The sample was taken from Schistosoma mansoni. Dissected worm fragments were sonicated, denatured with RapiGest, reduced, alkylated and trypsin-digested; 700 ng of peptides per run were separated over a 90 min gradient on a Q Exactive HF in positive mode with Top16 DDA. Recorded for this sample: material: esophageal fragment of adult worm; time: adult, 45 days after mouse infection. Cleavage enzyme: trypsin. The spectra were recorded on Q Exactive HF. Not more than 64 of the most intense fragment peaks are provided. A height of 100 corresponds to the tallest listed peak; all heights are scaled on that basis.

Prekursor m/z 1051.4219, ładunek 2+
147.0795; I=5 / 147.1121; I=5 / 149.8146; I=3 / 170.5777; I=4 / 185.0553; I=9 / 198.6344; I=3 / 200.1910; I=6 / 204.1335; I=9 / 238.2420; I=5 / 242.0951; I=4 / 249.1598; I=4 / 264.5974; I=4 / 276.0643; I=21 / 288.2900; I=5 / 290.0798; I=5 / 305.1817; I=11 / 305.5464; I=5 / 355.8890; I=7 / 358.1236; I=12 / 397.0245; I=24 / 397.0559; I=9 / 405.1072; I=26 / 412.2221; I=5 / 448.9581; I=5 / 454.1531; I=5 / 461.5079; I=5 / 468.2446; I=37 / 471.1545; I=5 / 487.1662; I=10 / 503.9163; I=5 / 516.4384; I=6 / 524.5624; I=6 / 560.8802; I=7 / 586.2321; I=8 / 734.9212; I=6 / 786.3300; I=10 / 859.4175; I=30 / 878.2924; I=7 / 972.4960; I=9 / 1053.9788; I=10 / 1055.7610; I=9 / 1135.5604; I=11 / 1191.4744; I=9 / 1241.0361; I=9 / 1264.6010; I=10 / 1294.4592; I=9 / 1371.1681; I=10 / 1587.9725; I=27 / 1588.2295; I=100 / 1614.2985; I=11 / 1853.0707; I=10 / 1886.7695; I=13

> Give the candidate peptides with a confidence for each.
C(cam)DEC(cam)SEGEYIYDIYTGK
Posterior probability: 99%

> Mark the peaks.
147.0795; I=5 [?] / 147.1121; I=5 [y_1] / 149.8146; I=3 [?] / 170.5777; I=4 [?] / 185.0553; I=9 [?] / 198.6344; I=3 [?] / 200.1910; I=6 [?] / 204.1335; I=9 [y_2] / 238.2420; I=5 [?] / 242.0951; I=4 [?] / 249.1598; I=4 [?] / 264.5974; I=4 [?] / 276.0643; I=21 [b_2] / 288.2900; I=5 [?] / 290.0798; I=5 [?] / 305.1817; I=11 [y_3] / 305.5464; I=5 [?] / 355.8890; I=7 [?] / 358.1236; I=12 [?] / 397.0245; I=24 [?] / 397.0559; I=9 [?] / 405.1072; I=26 [b_3] / 412.2221; I=5 [?] / 448.9581; I=5 [?] / 454.1531; I=5 [?] / 461.5079; I=5 [?] / 468.2446; I=37 [y_4] / 471.1545; I=5 [?] / 487.1662; I=10 [?] / 503.9163; I=5 [?] / 516.4384; I=6 [?] / 524.5624; I=6 [?] / 560.8802; I=7 [?] / 586.2321; I=8 [?] / 734.9212; I=6 [?] / 786.3300; I=10 [?] / 859.4175; I=30 [y_7] / 878.2924; I=7 [?] / 972.4960; I=9 [y_8] / 1053.9788; I=10 [?] / 1055.7610; I=9 [?] / 1135.5604; I=11 [y_9] / 1191.4744; I=9 [?] / 1241.0361; I=9 [?] / 1264.6010; I=10 [y_10] / 1294.4592; I=9 [?] / 1371.1681; I=10 [?] / 1587.9725; I=27 [?] / 1588.2295; I=100 [?] / 1614.2985; I=11 [?] / 1853.0707; I=10 [?] / 1886.7695; I=13 [?]